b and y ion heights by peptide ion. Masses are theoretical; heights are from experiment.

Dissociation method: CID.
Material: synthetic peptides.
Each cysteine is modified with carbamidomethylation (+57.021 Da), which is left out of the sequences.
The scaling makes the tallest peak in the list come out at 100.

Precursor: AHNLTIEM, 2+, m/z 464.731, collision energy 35
150.058 64 = y1 | 279.101 27 = y2 | 390.206 91 = b7^2 | 392.185 9 = y3 | 436.230 9 = b4 | 537.278 18 = b5 | 650.362 64 = b6 | 779.405 100 = b7

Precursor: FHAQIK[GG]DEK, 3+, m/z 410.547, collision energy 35
147.113 2 = y1 | 242.619 3 = b4^2 | 276.155 27 = y2 | 285.135 14 = b2 | 317.164 3 = y4^2 | 356.172 4 = b3 | 391.182 100 = y3 | 420.230 14 = b6^2 | 473.254 11 = y7^2 | 477.743 32 = b7^2 |
484.230 13 = b4 | 541.783 5 = y8^2 | 597.314 12 = b5 | 633.320 9 = y4 | 746.404 1 = y5

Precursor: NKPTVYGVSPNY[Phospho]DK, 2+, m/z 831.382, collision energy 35
243.145 4 = b2 | 262.140 2 = y2 | 441.246 1 = b4 | 505.169 6 = y3 | 522.280 3 = b10^2 | 540.314 11 = b5 | 611.263 1 = y10^2 | 619.212 3 = y4 | 661.787 2 = y11^2 | 703.377 16 = b6 |
710.313 41 = y12^2 | 716.265 34 = y5 | 758.329 3 = b13^2 | 760.399 3 = b7 | 774.361 14 = y13^2 | 803.297 75 = y6 | 859.467 27 = b8 | 902.366 7 = y7 | 946.499 17 = b9 | 959.387 41 = y8 |
1122.450 53 = y9 | 1157.595 2 = b11 | 1221.519 7 = y10 | 1322.566 6 = y11 | 1400.625 3 = b12 | 1419.619 100 = y12 | 1515.652 5 = b13

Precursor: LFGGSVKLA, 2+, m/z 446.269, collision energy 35
203.139 5 = y2 | 261.160 36 = b2 | 318.181 4 = b3 | 331.234 3 = y3 | 375.203 2 = b4 | 389.727 4 = y8^2 | 401.745 14 = b8^2 | 430.302 4 = y4 | 517.334 2 = y5 | 561.303 3 = b6 |
574.356 5 = y6 | 631.377 100 = y7 | 689.398 9 = b7 | 778.446 6 = y8 | 802.482 7 = b8